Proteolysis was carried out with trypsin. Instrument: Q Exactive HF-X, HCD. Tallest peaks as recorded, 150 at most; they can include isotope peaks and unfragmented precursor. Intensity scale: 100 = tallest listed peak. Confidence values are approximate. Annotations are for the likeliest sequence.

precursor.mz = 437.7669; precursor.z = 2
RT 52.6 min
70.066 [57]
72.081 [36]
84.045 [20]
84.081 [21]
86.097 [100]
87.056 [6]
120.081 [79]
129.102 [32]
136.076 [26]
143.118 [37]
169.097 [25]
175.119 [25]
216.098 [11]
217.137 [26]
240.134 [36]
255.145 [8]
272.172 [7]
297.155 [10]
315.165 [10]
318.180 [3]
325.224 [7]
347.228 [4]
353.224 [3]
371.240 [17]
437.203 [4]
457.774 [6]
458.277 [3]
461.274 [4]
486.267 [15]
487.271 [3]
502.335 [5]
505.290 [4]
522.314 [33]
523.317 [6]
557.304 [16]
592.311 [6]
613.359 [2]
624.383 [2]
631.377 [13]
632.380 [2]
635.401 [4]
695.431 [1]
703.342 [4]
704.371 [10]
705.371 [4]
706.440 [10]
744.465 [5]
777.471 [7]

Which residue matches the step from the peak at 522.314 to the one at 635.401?
The gap equals 113.087 and corresponds to leucine or isoleucine (L/I), which has a residue mass of 113.084.

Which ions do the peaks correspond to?
175.119: y1 +R, 272.172: y2 +P, 522.314: y4 +LH, 635.401: y5 +L, 240.134: b2 +(pyro)-QK, 353.224: b3 +L, 255.145: y2-NH3, 505.290: y4-NH3, 84.045: a1, 325.224: a3, 70.066: imm. P, 84.081: imm. K-NH3, 86.097: imm. L/I, 523.317: y4 isotope

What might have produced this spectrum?
1. (pyro)-QKLLHPR (95%)

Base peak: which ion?
Ion: imm. L/I. m/z: 86.097. Corresponds to the immonium ion of leucine or isoleucine.

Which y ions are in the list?
y1, y2, y4 and y5.

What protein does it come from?
Beta-galactoside alpha-2,6-sialyltransferase 2 (St6gal2, Q76K27), residues 168 to 174.

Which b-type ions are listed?
b2 and b3.